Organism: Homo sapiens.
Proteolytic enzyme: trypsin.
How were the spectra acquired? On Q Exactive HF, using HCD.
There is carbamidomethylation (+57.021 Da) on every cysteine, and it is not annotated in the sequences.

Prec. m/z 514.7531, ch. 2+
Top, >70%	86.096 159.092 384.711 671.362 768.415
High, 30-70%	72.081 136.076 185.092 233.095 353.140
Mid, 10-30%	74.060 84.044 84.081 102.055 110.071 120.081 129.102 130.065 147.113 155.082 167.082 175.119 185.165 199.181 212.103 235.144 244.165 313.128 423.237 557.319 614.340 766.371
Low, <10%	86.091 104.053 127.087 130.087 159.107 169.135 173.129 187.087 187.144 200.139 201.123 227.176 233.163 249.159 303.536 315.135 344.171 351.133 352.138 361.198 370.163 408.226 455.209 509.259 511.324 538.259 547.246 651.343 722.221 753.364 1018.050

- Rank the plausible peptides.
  {"EMPGGPVWR": "99%"}

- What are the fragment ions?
  immonium V	72.081
immonium E-H2O	84.044
a1+	102.055
immonium M	104.053
internal PG-CO	127.087
internal PG	155.082
immonium W	159.092
y1+	175.119
internal PGG	212.103
a2+	233.095
y2-NH3+	344.171
y2+	361.198
y7++	384.711
internal PGGPV	408.226
y4+	557.319
y5+	614.340
y6+	671.362
y7+	768.415